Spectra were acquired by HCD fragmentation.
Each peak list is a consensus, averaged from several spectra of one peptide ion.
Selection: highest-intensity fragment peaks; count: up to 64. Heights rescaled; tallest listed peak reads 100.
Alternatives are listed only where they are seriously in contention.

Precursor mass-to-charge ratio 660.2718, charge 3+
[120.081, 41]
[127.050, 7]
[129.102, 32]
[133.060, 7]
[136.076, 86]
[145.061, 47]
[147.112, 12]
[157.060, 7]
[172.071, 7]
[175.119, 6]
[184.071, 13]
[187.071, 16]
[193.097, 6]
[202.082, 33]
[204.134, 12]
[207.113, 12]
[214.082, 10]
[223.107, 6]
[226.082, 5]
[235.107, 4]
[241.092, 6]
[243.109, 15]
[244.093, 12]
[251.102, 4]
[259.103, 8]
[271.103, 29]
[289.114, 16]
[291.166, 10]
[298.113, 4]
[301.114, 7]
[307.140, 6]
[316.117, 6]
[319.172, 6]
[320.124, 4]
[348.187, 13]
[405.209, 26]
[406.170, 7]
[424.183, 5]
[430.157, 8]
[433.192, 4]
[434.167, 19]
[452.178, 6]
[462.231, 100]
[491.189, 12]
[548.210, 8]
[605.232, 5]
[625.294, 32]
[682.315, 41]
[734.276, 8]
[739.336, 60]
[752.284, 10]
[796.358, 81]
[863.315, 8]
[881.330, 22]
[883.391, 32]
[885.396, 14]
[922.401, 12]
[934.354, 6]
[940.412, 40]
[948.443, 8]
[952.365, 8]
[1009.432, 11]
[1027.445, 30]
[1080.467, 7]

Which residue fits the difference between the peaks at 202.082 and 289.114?
For a gap of 87.032, the match is serine (S), with residue mass 87.032.

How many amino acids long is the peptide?
24 amino acid residues.

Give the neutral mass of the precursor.
The neutral mass is 1977.794 Da, from (m/z − 1.00728) × 3.

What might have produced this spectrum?
SGGSYGGGEEASGSGGGYGGGSGK
P(correct): 99%

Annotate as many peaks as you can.
b2-H2O = 127.050, y1-H2O = 129.102, imm. Y = 136.076, b2 = 145.061, y1 = 147.112, int. GGG = 172.071, b3-H2O = 184.071, int. GE = 187.071, b3 = 202.082, y2 = 204.134, y6-NH3++ = 223.107, int. GGE-H2O = 226.082, int. GGE = 244.093, int. SY = 251.102, int. GSGG = 259.103, b4-H2O = 271.103, b4 = 289.114, y3 = 291.166, int. GGGE = 301.114, int. GEE = 316.117, y4 = 348.187, y5 = 405.209, a5 = 424.183, y11-H2O++ = 433.192, b5-H2O = 434.167, b5 = 452.178, y6 = 462.231, b6-H2O = 491.189, b7-H2O = 548.210, b8-H2O = 605.232, y7 = 625.294, y8 = 682.315, b9-H2O = 734.276, y9 = 739.336, b9 = 752.284, y10 = 796.358, b10-H2O = 863.315, b10 = 881.330, y11 = 883.391, y12-H2O = 922.401, b11-H2O = 934.354, y12 = 940.412, b11 = 952.365, y13-H2O = 1009.432, y13 = 1027.445, y14-H2O = 1080.467

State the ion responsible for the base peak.
The m/z 462.231 peak is y6, meaning the last 6 residues (GGGSGK), charge 1+.